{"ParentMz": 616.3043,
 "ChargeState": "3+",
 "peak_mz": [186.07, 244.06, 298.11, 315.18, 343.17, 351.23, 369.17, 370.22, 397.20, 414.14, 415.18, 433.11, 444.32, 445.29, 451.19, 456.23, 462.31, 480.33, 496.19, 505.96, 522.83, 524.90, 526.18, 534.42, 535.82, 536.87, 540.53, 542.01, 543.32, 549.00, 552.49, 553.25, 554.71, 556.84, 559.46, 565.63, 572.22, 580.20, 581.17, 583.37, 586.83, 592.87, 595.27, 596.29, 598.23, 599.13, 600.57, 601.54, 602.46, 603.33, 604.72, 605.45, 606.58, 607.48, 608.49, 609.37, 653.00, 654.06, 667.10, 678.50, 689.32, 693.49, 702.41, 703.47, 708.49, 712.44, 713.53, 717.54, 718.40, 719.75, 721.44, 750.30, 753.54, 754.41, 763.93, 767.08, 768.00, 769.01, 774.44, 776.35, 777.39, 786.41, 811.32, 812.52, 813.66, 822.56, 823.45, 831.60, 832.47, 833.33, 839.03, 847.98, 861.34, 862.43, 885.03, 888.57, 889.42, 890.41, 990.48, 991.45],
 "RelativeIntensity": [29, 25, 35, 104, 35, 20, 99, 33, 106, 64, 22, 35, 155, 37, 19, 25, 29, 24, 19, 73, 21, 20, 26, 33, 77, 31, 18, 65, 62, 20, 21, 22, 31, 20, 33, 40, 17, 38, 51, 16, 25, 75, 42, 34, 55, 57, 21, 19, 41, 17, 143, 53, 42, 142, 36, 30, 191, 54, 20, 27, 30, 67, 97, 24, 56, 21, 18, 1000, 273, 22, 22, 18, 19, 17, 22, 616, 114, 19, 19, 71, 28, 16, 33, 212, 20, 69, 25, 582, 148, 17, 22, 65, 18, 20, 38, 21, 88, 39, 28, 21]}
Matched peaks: 717.54 y13(2+), 767.08 y14(2+), 831.60 y15(2+), 653.00 y12(2+), 444.32 y4, 607.48 b11-18(2+), 397.20 b4-17, 315.18 b3, 702.41 b13(2+), 414.14 b4, 543.32 b5, 445.29 y4 M+1, 559.46 y5, 186.07 b2, 415.18 b4 M+1
Rank 1: ANEVESFFAVHGDPSIK
Estimated confidence: firm, 99%
Modified residues: none
Formula: C83H123N21O27
Monoisotopic mass: 1845.8897 Da
Share of listed intensity explained: 47%
Backbone bonds with an ion: 6 of 16
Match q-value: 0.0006
Protein match: Aminopeptidase (KP509_09G084800, A0A8T2U8N0)
Location: 861-877
Organism: Ceratopteris richardii
Neutral mass: 1845.891 Da
Order not fixed by the main ion series: A1-N2, S6-G12, P14-K17

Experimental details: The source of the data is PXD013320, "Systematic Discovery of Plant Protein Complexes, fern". Sample origin: Ceratopteris richardii. Experimental condition: run type: fraction series; material: frond extract; extract: native extract, size exclusion chromatography. Protease used: trypsin. Run on Orbitrap Fusion. Fragment m/z values are accurate only to about 0.5.